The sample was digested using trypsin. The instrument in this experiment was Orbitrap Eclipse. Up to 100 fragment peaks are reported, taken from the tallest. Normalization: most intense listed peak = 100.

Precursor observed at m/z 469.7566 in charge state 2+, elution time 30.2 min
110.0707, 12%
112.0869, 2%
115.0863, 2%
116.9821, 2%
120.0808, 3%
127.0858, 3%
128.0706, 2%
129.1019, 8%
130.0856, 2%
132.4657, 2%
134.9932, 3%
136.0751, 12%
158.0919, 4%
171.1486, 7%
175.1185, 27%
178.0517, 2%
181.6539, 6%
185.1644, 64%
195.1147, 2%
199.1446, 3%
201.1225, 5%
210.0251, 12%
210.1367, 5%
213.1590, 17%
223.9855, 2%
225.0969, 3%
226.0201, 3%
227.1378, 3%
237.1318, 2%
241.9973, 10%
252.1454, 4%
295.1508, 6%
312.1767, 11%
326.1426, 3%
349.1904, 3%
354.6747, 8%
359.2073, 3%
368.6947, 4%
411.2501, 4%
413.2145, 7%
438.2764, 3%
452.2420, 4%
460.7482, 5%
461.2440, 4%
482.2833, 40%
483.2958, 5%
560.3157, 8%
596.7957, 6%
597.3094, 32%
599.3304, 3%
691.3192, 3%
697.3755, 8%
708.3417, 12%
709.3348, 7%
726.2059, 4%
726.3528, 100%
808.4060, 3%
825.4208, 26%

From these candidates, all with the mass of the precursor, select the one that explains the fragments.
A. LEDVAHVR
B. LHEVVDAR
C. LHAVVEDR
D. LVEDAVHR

LVEDAVHR, labeled D.

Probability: 99%
Labelled peaks:
mz,ion
726.3528,y6
185.1644,a2
482.2833,y4
597.3094,y5
175.1185,y1
825.4208,y7
213.1590,b2
110.0707,immonium H
708.3417,y6-H2O
312.1767,y2
354.6747,y6-H2O++
413.2145,y7++
295.1508,y2-NH3
460.7482,precursor-H2O++
411.2501,y3
461.2440,precursor-NH3++
158.0919,y1-NH3
112.0869,immonium R-NH3